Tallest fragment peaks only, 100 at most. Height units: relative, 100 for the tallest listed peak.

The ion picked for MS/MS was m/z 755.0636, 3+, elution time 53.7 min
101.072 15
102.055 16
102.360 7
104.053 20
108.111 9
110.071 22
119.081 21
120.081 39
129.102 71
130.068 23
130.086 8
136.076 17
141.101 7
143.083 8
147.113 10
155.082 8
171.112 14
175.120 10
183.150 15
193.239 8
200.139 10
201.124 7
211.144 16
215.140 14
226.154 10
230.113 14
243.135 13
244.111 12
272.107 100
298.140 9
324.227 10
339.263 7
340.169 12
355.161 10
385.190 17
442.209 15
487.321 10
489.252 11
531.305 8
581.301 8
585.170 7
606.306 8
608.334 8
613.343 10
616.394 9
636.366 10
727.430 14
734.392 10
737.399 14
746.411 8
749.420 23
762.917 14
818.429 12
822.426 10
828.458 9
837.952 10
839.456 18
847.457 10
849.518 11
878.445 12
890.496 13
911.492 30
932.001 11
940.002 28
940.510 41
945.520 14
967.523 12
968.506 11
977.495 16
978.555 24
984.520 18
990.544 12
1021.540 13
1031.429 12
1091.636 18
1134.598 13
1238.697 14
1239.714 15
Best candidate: [Delta:H(2)C(2)]-MNIGPAEGTQFIESFKNLIK (prob. 0.85) / something unlisted (prob. 0.15)
Theoretical neutral mass: 2262.1718 Da
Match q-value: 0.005
Precursor neutral mass: 2262.169 Da
Peak assignments:
m/z 101.072: immonium Q
m/z 102.055: immonium E
m/z 104.053: immonium M
m/z 120.081: immonium F
m/z 129.102: y1-H2O
m/z 130.068: a1
m/z 130.086: y1-NH3
m/z 147.113: y1
m/z 244.111: a2
m/z 272.107: b2
m/z 298.140: int. PAE
m/z 355.161: int. GPAE
m/z 385.190: b3
m/z 442.209: b4
m/z 487.321: y4
m/z 762.917: y13++
m/z 818.429: y14-H2O++
m/z 849.518: y7
m/z 911.492: y16++
m/z 940.002: y17++
m/z 940.510: y17++ isotope
m/z 978.555: y8
m/z 1091.636: y9
m/z 1238.697: y10

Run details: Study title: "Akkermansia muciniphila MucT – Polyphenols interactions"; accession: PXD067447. The biological material was derived from Akkermansia muciniphila ATCC BAA-835. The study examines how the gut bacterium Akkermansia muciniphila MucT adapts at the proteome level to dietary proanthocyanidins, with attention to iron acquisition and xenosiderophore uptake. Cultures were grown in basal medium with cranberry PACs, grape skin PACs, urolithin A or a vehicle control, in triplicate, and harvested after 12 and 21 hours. Sample conditions: strain: MucT (ATCC BAA-835); material: cells; medium: basal medium; treatment: vehicle control; time: 21 h. Digestion was done with trypsin. Instrument: Orbitrap Exploris 480; fragmentation: HCD.